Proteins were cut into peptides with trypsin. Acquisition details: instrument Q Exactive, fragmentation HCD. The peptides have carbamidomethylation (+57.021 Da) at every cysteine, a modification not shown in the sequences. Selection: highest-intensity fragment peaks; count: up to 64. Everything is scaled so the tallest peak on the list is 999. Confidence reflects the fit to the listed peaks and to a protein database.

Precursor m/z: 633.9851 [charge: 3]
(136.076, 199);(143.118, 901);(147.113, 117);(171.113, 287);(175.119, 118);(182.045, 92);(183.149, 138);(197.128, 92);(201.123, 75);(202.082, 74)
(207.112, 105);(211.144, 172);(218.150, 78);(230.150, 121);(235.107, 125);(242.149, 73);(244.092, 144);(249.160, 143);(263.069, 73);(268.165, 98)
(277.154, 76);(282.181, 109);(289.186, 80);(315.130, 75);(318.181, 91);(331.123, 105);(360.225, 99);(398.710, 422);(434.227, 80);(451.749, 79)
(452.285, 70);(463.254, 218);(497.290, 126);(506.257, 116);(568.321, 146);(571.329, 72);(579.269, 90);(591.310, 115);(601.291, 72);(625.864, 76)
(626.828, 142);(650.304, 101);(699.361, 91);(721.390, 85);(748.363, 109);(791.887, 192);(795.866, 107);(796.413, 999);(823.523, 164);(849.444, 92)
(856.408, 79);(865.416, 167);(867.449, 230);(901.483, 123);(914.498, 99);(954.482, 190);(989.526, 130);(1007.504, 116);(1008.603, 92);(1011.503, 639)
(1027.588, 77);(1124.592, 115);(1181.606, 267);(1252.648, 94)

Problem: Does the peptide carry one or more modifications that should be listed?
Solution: No, there is none to report.

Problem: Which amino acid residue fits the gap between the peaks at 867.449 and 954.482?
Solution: The match is serine (S): gap 87.033, residue mass 87.032.

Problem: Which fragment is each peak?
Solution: 147.113 = y1; 218.150 = y2; 289.186 = y3; 360.225 = y4; 568.321 = y6; 699.361 = y7; 796.413 = y8; 398.710 = y8(2+); 867.449 = y9; 434.227 = y9(2+); 954.482 = y10; 1011.503 = y11; 506.257 = y11(2+); 1124.592 = y12; 1181.606 = y13; 591.310 = y13(2+); 1252.648 = y14; 626.828 = y14(2+); 748.363 = y16(2+); 791.887 = y17(2+); 865.416 = y18(2+); 171.113 = b2; 318.181 = b3; 201.123 = y2-NH3; 856.408 = y18-H2O(2+); 143.118 = a2; 202.082 = int(SN); 207.112 = int(FS-CO); 235.107 = int(FS); 242.149 = int(AGL); 244.092 = int(NE); 315.130 = int(NEA); 331.123 = int(SNE); 579.269 = int(PMAHAA)

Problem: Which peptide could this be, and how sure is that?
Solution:
1. GIFSNEAGLGSAPMAHAAAK (high)